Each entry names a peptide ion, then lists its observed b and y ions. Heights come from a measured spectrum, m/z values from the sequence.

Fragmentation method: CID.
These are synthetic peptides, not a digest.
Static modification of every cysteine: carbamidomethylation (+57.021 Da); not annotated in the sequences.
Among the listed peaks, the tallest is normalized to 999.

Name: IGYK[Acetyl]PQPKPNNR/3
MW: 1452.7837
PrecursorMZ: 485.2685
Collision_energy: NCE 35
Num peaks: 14
171.113 20 b2+
334.176 40 b3+
365.200 20 b6++
475.762 270 y8++
500.258 40 y4+
504.282 50 b4+
560.815 180 y9++
583.322 30 b10++
628.353 80 y5+
642.346 240 y10++
670.857 999 y11++
725.405 30 y6+
729.393 10 b6+
950.517 20 y8+

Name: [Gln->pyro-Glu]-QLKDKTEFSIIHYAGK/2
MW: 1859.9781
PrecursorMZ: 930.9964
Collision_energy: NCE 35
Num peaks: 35
275.171 90 y3+
353.218 50 b3+
438.235 420 y4+
468.245 559 b4+
518.285 10 y9++
575.294 539 y5+
582.806 20 y10++
587.311 20 b10++
596.340 390 b5+
633.330 50 y11++
643.853 50 b11++
688.378 519 y6+
697.388 260 b6+
712.383 230 b12++
754.891 250 y13++
793.914 420 b13++
801.462 230 y7+
818.938 140 y14++
826.430 410 b7+
829.433 999 b14++
857.944 659 b15++
875.480 20 y15++
888.494 559 y8+
973.499 380 b8+
1035.562 639 y9+
1060.531 150 b9+
1164.605 460 y10+
1173.615 430 b10+
1265.652 619 y11+
1286.699 639 b11+
1393.747 430 y12+
1423.758 410 b12+
1508.774 120 y13+
1586.821 220 b13+
1657.858 70 b14+

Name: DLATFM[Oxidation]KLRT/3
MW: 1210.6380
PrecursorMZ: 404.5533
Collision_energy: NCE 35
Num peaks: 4
229.118 130 b2+
300.155 20 b3+
456.752 210 y7++
492.271 999 y8++

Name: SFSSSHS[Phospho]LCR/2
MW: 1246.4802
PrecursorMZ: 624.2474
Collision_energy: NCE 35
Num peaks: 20
235.108 100 b2+
322.140 50 b3+
335.150 110 y2+
376.649 30 y5++
409.172 10 b4+
420.165 40 y6++
448.234 110 y3+
463.681 90 y7++
496.204 40 b5+
507.197 490 y8++
537.192 20 b9++
580.731 100 y9++
615.232 999 y4+
633.263 30 b6+
752.291 70 y5+
800.261 30 b7+
839.323 70 y6+
926.355 70 y7+
1013.387 80 y8+
1073.376 60 b9+

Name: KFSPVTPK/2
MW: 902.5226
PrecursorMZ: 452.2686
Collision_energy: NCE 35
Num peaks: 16
147.113 120 y1+
230.631 80 b4++
244.166 190 y2+
276.171 100 b2+
314.687 20 y6++
345.213 70 y3+
363.203 30 b3+
379.216 20 b7++
388.221 10 y7++
444.282 450 y4+
541.334 130 y5+
559.324 30 b5+
628.366 480 y6+
660.372 150 b6+
757.424 110 b7+
775.435 999 y7+

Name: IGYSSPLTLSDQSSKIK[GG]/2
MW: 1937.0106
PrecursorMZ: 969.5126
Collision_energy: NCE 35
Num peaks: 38
334.176 10 b3+
374.240 220 y2+
421.208 20 b4+
502.335 120 y3+
503.762 30 y8++
508.240 60 b5+
560.304 10 y9++
589.367 150 y4+
605.293 20 b6+
610.828 20 y10++
667.370 10 y11++
676.399 220 y5+
715.896 290 y12++
718.377 70 b7+
759.412 190 y13++
782.896 80 b15++
802.928 170 y14++
804.457 310 y6+
819.425 80 b8+
839.438 60 b16++
884.460 180 y15++
912.971 709 y16++
919.484 310 y7+
932.509 160 b9+
1006.516 999 y8+
1019.541 30 b10+
1119.600 430 y9+
1134.568 180 b11+
1220.648 500 y10+
1262.626 50 b12+
1333.732 60 y11+
1349.658 20 b13+
1430.785 859 y12+
1436.690 30 b14+
1517.817 130 y13+
1564.785 160 b15+
1604.849 30 y14+
1677.869 360 b16+